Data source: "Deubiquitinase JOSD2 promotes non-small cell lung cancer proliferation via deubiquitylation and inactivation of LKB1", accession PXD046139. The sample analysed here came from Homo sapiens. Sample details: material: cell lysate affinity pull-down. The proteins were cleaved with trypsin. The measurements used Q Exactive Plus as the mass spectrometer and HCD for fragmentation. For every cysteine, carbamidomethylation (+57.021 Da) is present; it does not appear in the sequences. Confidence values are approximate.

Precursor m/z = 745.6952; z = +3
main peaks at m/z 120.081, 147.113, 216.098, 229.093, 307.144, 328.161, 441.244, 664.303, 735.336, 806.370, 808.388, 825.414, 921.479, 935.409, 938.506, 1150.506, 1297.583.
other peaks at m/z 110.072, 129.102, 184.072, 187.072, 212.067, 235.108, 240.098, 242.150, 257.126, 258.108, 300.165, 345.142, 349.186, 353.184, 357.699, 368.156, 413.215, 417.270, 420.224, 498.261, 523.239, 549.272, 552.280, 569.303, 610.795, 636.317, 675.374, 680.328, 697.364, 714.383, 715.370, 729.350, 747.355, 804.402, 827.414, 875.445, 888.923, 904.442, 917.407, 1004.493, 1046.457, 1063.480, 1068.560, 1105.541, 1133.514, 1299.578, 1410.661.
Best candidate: NNVLQQQLFSQEAADEICK (firm)
Modifications: only the fixed ones; Error: +0.0 ppm; Intensity explained: 81%; Bonds covered: 17 of 18; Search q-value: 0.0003; Protein: Josephin-2 (JOSD2, Q8TAC2); Neutral mass: 2234.064 Da; Order not shown by the fragments: none
Fragment matches: [(120.081, "imm(F)"), (129.102, "y1-18"), (147.113, "y1"), (187.072, "internal AD"), (212.067, "b2-17"), (216.098, "internal SQ"), (229.093, "b2"), (235.108, "internal FS"), (240.098, "internal QE-18"), (242.150, "internal LQ"), (257.126, "internal QQ"), (258.108, "internal QE"), (300.165, "a3"), (307.144, "y2"), (328.161, "b3"), (345.142, "internal SQE"), (420.224, "y3"), (441.244, "b4"), (523.239, "y9-18^2"), (549.272, "y4"), (552.280, "b5-17"), (569.303, "b5"), (664.303, "y5"), (680.328, "b6-17"), (697.364, "b6"), (735.336, "y6"), (806.370, "y7"), (808.388, "b7-17"), (825.414, "b7"), (888.923, "y15-18^2"), (917.407, "y8-18"), (921.479, "b8-17"), (935.409, "y8"), (938.506, "b8"), (1046.457, "y9-17"), (1063.480, "y9"), (1068.560, "b9-17"), (1150.506, "y10"), (1297.583, "y11"), (1410.661, "y12")]